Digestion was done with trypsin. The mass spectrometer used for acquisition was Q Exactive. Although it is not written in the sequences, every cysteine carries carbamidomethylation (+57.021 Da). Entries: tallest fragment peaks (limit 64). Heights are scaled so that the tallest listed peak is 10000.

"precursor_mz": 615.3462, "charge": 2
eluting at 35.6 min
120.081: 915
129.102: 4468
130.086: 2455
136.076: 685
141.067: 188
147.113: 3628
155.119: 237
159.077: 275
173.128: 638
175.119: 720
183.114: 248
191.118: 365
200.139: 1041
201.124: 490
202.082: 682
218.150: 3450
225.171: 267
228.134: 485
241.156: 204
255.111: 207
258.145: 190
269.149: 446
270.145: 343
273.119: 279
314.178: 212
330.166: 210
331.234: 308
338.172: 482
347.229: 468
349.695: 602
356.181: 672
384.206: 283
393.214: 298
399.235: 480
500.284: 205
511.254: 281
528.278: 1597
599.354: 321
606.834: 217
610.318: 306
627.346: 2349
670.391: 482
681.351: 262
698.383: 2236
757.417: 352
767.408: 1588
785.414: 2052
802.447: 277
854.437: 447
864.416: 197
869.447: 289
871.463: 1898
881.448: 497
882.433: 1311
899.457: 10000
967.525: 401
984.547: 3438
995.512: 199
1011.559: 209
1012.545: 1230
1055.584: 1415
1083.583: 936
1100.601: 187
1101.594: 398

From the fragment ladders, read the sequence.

The precursor at m/z 615.3462 with charge 2+ has a neutral mass of 1228.678 Da.

For the y series, read from the C-terminus and start from water plus a proton (19.018):
y1 147.113: +128.095 = K
y2 218.150: +71.037 = A
y3 331.234: +113.084 = L/I
Final y -> MH+: 898.45 = residues not identified by this step

b ladder, read from the N-terminal end, beginning with a proton (1.007):
b? 399.235: +398.228 = residues not identified by this step
b? 528.278: +129.043 = E
b? 627.346: +99.068 = V
b? 698.383: +71.037 = A
b? 785.414: +87.031 = S
b? 899.457: +114.043 = N
b? 1012.545: +113.088 = L/I
b? 1083.583: +71.038 = A
From the final b ion to the whole peptide (MH+ minus water): 128.09 = K

These steps get as far as [398.228 Da]EVASNLAK, leaving the gaps open. Mass does not tell L from I, so L stands for either.

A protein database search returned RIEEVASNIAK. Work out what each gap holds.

398.228: RIE, 398.228 by calculation
Its calculated mass is 1228.678 Da, and the precursor gives 1228.678.

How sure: confident, 99%
Ion assignments:
129.102 y1-H2O
130.086 y1-NH3
141.067 int. AS-H2O
147.113 y1
159.077 int. AS
200.139 y2-H2O
201.124 y2-NH3
202.082 int. SN
218.150 y2
228.134 int. NI
255.111 int. ASN-H2O
258.145 y5-NH3^2
273.119 int. ASN
314.178 b5^2
331.234 y3
349.695 b6^2
384.206 b7-H2O^2
393.214 b7^2
399.235 b3
500.284 a4
511.254 b4-NH3
528.278 b4
599.354 a5
606.834 p-NH3^2
610.318 b5-NH3
627.346 b5
670.391 a6
681.351 b6-NH3
698.383 b6
757.417 a7
767.408 b7-H2O
785.414 b7
871.463 a8
881.448 b8-H2O
882.433 b8-NH3
899.457 b8
984.547 a9
995.512 b9-NH3
1012.545 b9
1055.584 a10
1083.583 b10